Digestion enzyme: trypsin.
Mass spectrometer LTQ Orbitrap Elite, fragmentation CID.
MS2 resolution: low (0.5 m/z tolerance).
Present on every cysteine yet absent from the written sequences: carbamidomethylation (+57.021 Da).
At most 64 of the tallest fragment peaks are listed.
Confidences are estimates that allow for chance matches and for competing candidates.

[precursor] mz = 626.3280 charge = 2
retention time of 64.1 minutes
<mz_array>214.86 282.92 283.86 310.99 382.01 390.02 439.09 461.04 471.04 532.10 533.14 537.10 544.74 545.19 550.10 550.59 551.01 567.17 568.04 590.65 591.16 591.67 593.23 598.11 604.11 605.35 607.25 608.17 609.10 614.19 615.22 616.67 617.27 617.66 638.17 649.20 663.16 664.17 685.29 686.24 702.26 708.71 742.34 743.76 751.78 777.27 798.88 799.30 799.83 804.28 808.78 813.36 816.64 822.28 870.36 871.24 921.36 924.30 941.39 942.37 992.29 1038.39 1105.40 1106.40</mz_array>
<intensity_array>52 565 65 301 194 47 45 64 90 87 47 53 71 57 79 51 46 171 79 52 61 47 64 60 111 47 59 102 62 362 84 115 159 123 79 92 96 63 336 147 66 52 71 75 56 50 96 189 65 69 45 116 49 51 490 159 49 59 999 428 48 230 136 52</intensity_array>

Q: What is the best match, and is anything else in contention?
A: {"YFAGQAPWALK": "near certain"}

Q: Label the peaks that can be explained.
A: 282.92 [a(2)] | 310.99 [b(2)] | 382.01 [b(3)] | 439.09 [b(4)] | 471.04 [y(9)^2] | 544.74 [y(10)^2] | 550.10 [b(5)-NH3] | 567.17 [b(5)] | 568.04 [b(5) isotope] | 614.19 [y(5)] | 615.22 [y(5) isotope] | 617.27 [precursor-H2O^2] | 638.17 [b(6)] | 685.29 [y(6)] | 686.24 [y(6) isotope] | 813.36 [y(7)] | 870.36 [y(8)] | 871.24 [y(8) isotope] | 921.36 [b(8)] | 924.30 [y(9)-NH3] | 941.39 [y(9)] | 942.37 [y(9) isotope] | 992.29 [b(9)] | 1105.40 [b(10)] | 1106.40 [b(10) isotope]